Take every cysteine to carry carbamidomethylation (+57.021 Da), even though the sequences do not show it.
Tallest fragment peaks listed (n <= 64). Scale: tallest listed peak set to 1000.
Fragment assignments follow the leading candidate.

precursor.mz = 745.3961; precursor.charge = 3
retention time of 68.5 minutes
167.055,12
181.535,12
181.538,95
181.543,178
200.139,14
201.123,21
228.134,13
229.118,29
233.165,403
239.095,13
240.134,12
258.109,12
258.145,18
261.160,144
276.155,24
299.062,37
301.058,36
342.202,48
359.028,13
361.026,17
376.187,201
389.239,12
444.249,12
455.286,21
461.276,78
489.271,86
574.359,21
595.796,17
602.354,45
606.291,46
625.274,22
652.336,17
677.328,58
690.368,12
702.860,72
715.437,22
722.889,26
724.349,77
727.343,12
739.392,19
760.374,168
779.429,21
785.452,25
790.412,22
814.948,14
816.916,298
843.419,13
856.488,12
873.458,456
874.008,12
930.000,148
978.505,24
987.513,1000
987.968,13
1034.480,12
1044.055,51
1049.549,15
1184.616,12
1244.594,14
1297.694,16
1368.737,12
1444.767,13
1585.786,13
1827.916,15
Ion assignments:
int. ID-CO 201.123
int. ID 229.118
a2 233.165
y2-H2O 258.145
b2 261.160
y2 276.155
int. IDI 342.202
b3 376.187
y3 389.239
int. IDIL 455.286
a4 461.276
b4 489.271
a5 574.359
y10(2+) 595.796
b5 602.354
y5 606.291
y11(2+) 652.336
y6 677.328
y12(2+) 702.860
b6 715.437
b12(2+) 722.889
p-H2O(3+) 739.392
y13(2+) 760.374
b13(2+) 779.429
y7 790.412
b14(2+) 814.948
y14(2+) 816.916
y15(2+) 873.458
y16(2+) 930.000
y17-H2O(2+) 978.505
y17(2+) 987.513
y9 1034.480
y18(2+) 1044.055
b12 1444.767
b16-H2O 1827.916
Likeliest peptide: FIDILLDTIRDEIAGCIEK
ID confidence: high, 99%
Mods: only the fixed ones | Chemical formula: C99H164N24O32S | Calculated mass: 2233.1664 Da | Precursor error: +0.0 ppm | Explained intensity: 83% | Bond coverage: 15 of 18 | Source protein: 26S proteasome non-ATPase regulatory subunit 8 (PSMD8, P48556) | Organism: Homo sapiens | Residues whose order the peaks leave open: D11-E12, G15-C16, E18-K19

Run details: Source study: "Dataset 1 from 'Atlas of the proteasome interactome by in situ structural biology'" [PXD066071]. Sample organism: Homo sapiens. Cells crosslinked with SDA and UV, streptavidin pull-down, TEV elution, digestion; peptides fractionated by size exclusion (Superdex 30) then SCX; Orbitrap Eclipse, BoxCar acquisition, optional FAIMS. Experimental condition: treatment: in situ SDA crosslinking with UV; fraction: SEC fraction 5. Enzymatic digestion was performed using trypsin. The peptides were measured on Orbitrap Eclipse.